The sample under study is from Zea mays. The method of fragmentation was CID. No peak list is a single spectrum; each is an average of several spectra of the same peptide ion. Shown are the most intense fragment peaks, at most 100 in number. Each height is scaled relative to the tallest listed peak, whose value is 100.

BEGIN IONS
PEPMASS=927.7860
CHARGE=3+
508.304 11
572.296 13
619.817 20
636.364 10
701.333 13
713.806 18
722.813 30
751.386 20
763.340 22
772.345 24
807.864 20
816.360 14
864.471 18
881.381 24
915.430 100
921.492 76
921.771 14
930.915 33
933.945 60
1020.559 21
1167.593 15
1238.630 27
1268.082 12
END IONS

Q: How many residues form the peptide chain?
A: 25 residues.

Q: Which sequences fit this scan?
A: KQESVEDVPC(cam)GNTVAM(ox)VGLDQFITK (high)

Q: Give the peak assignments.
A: 915.43 = b8, 921.49 = y8, 933.95 = y17(2+), 930.92 = b17(2+), 722.81 = b13(2+), 1238.63 = y11, 881.38 = b16(2+), 772.35 = b14(2+), 763.34 = b14-18(2+), 1020.56 = y9, 751.39 = y6, 807.86 = b15(2+), 619.82 = y11(2+), 713.81 = b13-18(2+), 864.47 = y7, 1167.59 = y10, 816.36 = b7, 921.77 = precursor-18(3+), 701.33 = b6, 572.30 = b5, 508.30 = y4, 636.36 = y5

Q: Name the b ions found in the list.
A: b5, b6, b7, b8, b13, b14, b15, b16 and b17.

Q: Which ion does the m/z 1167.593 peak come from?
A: Identity of m/z 1167.593: y10 - the last 10 residues (MVGLDQFITK), charge 1+.